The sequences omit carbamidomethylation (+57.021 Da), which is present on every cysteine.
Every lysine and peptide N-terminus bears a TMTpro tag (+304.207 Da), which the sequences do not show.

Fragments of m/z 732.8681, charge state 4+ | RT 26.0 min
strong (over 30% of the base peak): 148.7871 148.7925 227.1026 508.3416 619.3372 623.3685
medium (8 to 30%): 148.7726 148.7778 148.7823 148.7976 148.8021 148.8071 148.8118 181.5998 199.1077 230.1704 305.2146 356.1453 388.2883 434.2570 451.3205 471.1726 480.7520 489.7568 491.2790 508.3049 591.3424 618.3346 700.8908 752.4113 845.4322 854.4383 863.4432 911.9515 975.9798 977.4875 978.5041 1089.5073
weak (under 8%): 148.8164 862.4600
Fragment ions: 199.1077 [int. PE-CO], 227.1026 [int. PE], 305.2146 [intact tag], 356.1453 [int. PEE], 434.2570 [b1], 451.3205 [y1], 471.1726 [int. PEED], 480.7520 [y6-H2O++], 489.7568 [y6++], 491.2790 [b2], 508.3416 [y2], 591.3424 [a3], 619.3372 [b3], 623.3685 [y3], 752.4113 [y4], 845.4322 [b5], 854.4383 [b10++], 863.4432 [y5-H2O], 911.9515 [b11++], 975.9798 [b12++], 978.5041 [y6], 1089.5073 [b7]
Likeliest peptide: EGQPEEDGKEDQPEEDGK, firm
Mods: only the fixed ones
Elemental formula: C104[13C]21H197N25[15N]6O48
Intensity explained: 65%
Backbone bonds with an ion: 12 of 17
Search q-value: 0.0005
From protein: High mobility group nucleosome-binding domain-containing protein 5 (Hmgn5, Q9JL35)
Position in protein: 309-326
Taxon: Mus musculus
Measured neutral mass: 2927.443 Da
Stretches of unproven order: P4-E5, E6-D7, G8-E10, P13-E14

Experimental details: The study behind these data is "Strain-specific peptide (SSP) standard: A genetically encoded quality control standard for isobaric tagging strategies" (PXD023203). Source species: Mus musculus. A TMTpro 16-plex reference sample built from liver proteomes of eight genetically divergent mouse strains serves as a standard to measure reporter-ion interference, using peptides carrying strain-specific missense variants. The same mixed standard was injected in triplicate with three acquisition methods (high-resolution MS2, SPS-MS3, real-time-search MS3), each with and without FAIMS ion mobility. Sample conditions: material: liver; mixed channels: liver from 8 mouse strains (129S1/SvImJ, A/J, C57BL/6J, CAST/EiJ, NOD/ShiLtJ, NZO/HlLtJ, PWK/PhJ, WSB/EiJ). Protease: trypsin. The fragmentation method was HCD, and the measurements were made on Orbitrap Eclipse.